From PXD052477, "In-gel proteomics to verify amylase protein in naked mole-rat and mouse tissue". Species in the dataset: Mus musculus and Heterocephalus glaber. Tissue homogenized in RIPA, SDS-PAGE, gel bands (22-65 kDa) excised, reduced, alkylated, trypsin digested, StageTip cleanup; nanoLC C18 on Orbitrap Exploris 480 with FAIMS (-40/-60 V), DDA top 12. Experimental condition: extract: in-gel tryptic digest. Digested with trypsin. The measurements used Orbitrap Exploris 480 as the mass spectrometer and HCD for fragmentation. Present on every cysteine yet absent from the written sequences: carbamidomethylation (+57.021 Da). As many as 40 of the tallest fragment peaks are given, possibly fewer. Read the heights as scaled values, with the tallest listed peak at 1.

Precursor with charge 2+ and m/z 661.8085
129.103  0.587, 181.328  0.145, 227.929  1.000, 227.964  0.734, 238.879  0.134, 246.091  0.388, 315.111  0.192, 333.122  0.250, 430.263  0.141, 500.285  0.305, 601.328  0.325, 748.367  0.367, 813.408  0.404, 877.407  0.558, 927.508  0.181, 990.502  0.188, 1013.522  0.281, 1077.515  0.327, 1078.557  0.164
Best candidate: MNSLEM[Oxidation]TPEVR (near certain)
Mods: oxidation on M6; Formula: C53H91N15O20S2; Theoretical neutral mass: 1321.6006 Da; Intensity explained: 54%; Bond coverage: 6 of 10; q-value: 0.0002
Peak labels:
y4 500.285
y5 601.328
y6 748.367
y7 877.407
y8 990.502
y9 1077.515
b2 246.091
b3 333.122
y7-CH4SO 813.408
y9-CH4SO 1013.522
b3-H2O 315.111